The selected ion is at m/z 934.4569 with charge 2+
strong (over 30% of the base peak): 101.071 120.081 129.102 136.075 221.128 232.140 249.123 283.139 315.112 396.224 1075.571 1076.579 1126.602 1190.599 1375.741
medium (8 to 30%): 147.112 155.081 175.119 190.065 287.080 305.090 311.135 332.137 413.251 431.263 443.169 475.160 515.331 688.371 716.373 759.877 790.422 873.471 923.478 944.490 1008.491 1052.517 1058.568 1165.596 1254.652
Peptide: [Carbamidomethyl]-C[Carbamidomethyl]STSPLLEAC[Carbamidomethyl]EFLRK (confidence 0.35)
Precursor neutral mass: 1866.899 Da
Peaks accounted for: y1 at 147.112 | y7 at 923.478 | y8 at 1052.517 | y9 at 1165.596 | y11 at 1375.741 | y11²⁺ at 688.371 | b2 at 305.090 | y1-H2O at 129.102 | b2-H2O at 287.080 | b4-H2O at 475.160 | a1 at 190.065 | immonium F at 120.081

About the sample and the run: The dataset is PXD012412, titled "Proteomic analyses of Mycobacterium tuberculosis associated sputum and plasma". Species listed for the study: Mycobacterium tuberculosis and Homo sapiens. The sample: extract: FASP tryptic digest. Enzyme: trypsin. Measured on Q Exactive (HCD).